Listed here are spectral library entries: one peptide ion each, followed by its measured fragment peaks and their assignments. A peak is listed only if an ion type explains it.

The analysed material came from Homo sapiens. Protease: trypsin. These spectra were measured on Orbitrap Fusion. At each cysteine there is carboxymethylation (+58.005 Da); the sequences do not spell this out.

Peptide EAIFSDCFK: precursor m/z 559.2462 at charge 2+
120.08:96 <Imm-F>
129.10:53 <y1-H2O>
147.11:27 <y1>
201.09:30 <b2>
294.18:26 <y2>
570.22:32 <y4>
657.26:88 <y5>
804.33:100 <y6>
Estimated probability: 99%